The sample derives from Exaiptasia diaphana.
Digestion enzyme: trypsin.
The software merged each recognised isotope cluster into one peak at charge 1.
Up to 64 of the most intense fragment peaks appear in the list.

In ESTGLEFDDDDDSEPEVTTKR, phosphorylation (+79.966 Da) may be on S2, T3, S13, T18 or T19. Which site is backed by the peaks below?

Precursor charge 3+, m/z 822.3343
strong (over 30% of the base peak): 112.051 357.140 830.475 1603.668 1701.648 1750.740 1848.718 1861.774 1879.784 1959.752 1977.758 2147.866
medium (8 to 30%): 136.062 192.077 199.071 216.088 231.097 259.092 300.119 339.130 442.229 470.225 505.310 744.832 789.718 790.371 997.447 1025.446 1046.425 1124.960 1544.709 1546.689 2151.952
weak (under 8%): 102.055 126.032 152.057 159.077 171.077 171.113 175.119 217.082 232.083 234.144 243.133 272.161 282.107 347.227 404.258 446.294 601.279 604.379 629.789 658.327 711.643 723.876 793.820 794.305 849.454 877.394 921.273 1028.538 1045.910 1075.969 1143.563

The site is S13, and the peptide is written ESTGLEFDDDDDS(+79.97)EPEVTTKR. The assignment to S13 agrees with y4 at 505.310, y5 at 604.379 and y7 at 830.475, while the assignment to T18 does not. On the basis of y4 at 505.310, y5 at 604.379 and y7 at 830.475, the site that fits is S13, not T19. Take y15 at 1848.718, y16 at 1977.758 and y18 at 2147.866: this evidence fits S13 and not T3.

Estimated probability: 99%
Annotated peaks: 175.12 (y1); 404.26 (y3); 505.31 (y4); 604.38 (y5); 830.48 (y7); 793.82 (y13++); 1701.65 (y14); 1848.72 (y15); 1977.76 (y16); 2147.87 (y18); 1124.96 (y19++); 217.08 (b2); 1028.54 (y9-H3PO4); 1143.56 (y10-H3PO4); 744.83 (y13-H3PO4++); 1603.67 (y14-H3PO4); 1750.74 (y15-H3PO4); 1879.78 (y16-H3PO4); 1959.75 (y16-H2O); 1025.45 (y18-H3PO4++); 1075.97 (y19-H3PO4++); 199.07 (b2-H2O); 300.12 (b3-H2O); 357.14 (b4-H2O); 470.23 (b5-H2O); 102.06 (a1); 159.08 (internal-TG); 171.11 (internal-GL); 243.13 (internal-LE); 272.16 (internal-TGL)